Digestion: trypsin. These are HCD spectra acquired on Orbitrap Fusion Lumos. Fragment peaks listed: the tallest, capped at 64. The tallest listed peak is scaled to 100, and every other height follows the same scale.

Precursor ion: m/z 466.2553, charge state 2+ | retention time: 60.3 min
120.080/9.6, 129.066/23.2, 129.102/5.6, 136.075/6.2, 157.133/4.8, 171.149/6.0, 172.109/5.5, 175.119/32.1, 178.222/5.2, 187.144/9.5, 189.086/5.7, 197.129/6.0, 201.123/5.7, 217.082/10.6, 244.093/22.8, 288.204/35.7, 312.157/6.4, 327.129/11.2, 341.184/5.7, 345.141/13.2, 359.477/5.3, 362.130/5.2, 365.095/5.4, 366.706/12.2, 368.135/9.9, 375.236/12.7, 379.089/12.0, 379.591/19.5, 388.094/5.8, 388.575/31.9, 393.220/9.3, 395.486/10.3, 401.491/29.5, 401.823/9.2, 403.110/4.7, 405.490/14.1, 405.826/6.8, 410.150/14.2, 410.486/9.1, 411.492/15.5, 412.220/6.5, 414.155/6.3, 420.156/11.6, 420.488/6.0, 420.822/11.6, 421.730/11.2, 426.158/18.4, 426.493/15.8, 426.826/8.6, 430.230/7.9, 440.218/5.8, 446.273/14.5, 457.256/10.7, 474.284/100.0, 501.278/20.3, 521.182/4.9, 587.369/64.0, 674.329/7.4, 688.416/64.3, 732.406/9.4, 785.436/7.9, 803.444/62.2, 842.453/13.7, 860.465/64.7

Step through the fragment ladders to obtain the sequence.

The precursor has m/z 466.2553 and charge 2+, which gives a neutral mass of 930.496 Da.

y series (read from the C-terminus; start 19.018, water plus a proton):
y1 175.119: +156.101 = R
y2 288.204: +113.085 = L/I
y3 474.284: +186.080 = W
y4 587.369: +113.085 = L/I
y5 688.416: +101.047 = T
y6 803.444: +115.028 = D
y7 860.465: +57.021 = G
Taking the last y ion from MH+ leaves 71.04 = A

b ions in order from the N-terminus, measured from a proton (1.007):
b? 129.066: +128.059 = a gap that fits Q, or A + G (order open)
b? 244.093: +115.027 = D
b? 345.141: +101.048 = T

Match = AGDTLWLR, mass (calc.) = 930.492 Da. Caveat: nothing in these steps tells L from I.

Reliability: 0.99
Interpreted peaks: 474.284 y_3, 860.465 y_7, 688.416 y_5, 587.369 y_4, 803.444 y_6, 288.204 y_2, 175.119 y_1, 129.066 b_2, 244.093 b_3, 842.453 y_7-H2O, 345.141 b_4, 421.730 y_7-H2O^2+, 327.129 b_4-H2O, 217.082 DT internal, 393.220 y_6-H2O^2+, 785.436 y_6-H2O, 440.218 b_5-H2O, 189.086 DT-CO internal